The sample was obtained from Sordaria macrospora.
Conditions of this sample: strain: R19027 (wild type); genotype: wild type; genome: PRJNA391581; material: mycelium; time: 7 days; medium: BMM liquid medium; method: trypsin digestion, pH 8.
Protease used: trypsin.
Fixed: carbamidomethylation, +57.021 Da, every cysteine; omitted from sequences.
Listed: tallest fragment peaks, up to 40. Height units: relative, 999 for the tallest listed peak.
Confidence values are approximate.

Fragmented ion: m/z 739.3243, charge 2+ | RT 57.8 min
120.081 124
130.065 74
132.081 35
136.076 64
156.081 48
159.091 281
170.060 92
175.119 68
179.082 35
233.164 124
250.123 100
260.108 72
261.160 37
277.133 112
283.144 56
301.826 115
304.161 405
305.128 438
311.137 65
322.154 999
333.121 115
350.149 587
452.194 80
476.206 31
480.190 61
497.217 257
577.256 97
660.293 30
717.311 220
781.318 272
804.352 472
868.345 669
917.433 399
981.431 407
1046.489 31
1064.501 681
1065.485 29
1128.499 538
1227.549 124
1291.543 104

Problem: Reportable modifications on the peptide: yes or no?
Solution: Yes, the following: oxidation on M7.

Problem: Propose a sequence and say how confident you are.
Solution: WYFLSGM(+15.99)TGDER
Reliability: secure
Runners-up: none in contention

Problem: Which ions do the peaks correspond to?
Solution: {"120.081": "imm F", "136.076": "imm Y", "159.091": "imm W", "175.119": "y1", "233.164": "internal FL-CO", "261.160": "internal FL", "283.144": "internal YF-CO", "304.161": "y2", "311.137": "internal YF", "322.154": "a2", "350.149": "b2", "476.206": "y4", "497.217": "b3", "577.256": "y5", "660.293": "y6-CH4SO", "717.311": "y7-CH4SO", "781.318": "y7", "804.352": "y8-CH4SO", "868.345": "y8", "917.433": "y9-CH4SO", "981.431": "y9", "1064.501": "y10-CH4SO", "1128.499": "y10"}

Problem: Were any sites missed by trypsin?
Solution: The peptide contains none.